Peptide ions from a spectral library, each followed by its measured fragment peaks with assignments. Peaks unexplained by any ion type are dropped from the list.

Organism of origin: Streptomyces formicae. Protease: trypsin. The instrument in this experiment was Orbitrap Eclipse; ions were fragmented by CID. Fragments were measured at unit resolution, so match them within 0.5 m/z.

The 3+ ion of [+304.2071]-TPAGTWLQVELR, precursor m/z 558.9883
175.07 4 y1+
288.25 14 y2+
379.24 5 y6++
399.23 5 y3-H2O+
406.29 6 b1+
417.28 24 y3+
418.32 4 y3+ isotope
450.79 42 b6-H2O++
459.75 33 b6++
472.29 12 y7++
485.31 4 b2-H2O+
507.33 21 b7-H2O++
516.37 100 y4+
517.42 5 y4+ isotope
522.83 4 y8++
542.30 12 y9-H2O++
574.32 5 b3+
580.34 7 b8++
629.87 21 b9++
644.41 51 y5+
645.35 11 y5+ isotope
694.38 17 b10++
714.44 7 b5-H2O+
732.43 19 b5+
757.45 32 y6+
758.43 9 y6+ isotope
918.58 7 b6+
943.53 5 y7+
944.48 4 y7+ isotope
Confidence in the match: 0.99

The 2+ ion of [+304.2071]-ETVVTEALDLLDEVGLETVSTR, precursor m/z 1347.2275
434.28 12 b1+
535.29 14 b2+
563.35 13 y5+
606.39 6 a3+
616.40 7 b3-H2O+
634.41 30 b3+
692.37 8 y6+
733.49 40 b4+
734.48 5 b4+ isotope
805.48 6 y7+
816.49 5 b5-H2O+
834.53 15 b5+
862.47 43 y8+
863.45 10 y8+ isotope
945.58 13 b6-H2O+
961.60 28 y9+
962.53 6 y9+ isotope
963.55 36 b6+
964.53 5 b6+ isotope
1034.57 48 b7+
1035.52 7 b7+ isotope
1072.60 11 y10-H2O+
1090.64 93 y10+
1091.58 20 y10+ isotope
1147.71 37 b8+
1148.65 8 b8+ isotope
1205.64 57 y11+
1206.65 11 y11+ isotope
1244.65 6 b9-H2O+
1262.71 99 b9+
1263.66 24 b9+ isotope
1318.72 40 y12+
1319.70 9 y12+ isotope
1375.79 32 b10+
1413.72 4 y13-H2O+
1431.80 100 y13+
1432.80 27 y13+ isotope
1470.80 3 b11-H2O+
1488.86 33 b11+
1489.88 8 b11+ isotope
1546.82 56 y14+
1547.84 22 y14+ isotope
1603.88 67 b12+
1604.88 19 b12+ isotope
1659.91 42 y15+
1660.89 15 y15+ isotope
1730.92 54 y16+
1731.91 22 y16+ isotope
1732.91 30 b13+
1733.92 8 b13+ isotope
1831.96 33 b14+
1832.95 12 b14+ isotope
1841.99 5 y17-H2O+
1859.97 26 y17+
1860.97 10 y17+ isotope
1888.95 9 b15+
1943.04 3 y18-H2O+
1961.01 62 y18+
1962.00 28 y18+ isotope
Confidence in the match: 0.99

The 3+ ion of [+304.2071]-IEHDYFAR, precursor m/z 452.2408
246.11 4 y2+
342.68 62 b3++
393.22 22 y3+
394.26 4 y3+ isotope
400.18 100 b4++
404.66 40 y6++
418.28 18 b1+
446.36 42 precursor-H2O+++
481.74 18 b5++
547.35 82 b2+
548.32 12 b2+ isotope
555.24 9 b6++
556.28 58 y4+
557.27 12 y4+ isotope
671.36 75 y5+
672.32 22 y5+ isotope
808.41 5 y6+
Confidence in the match: 0.99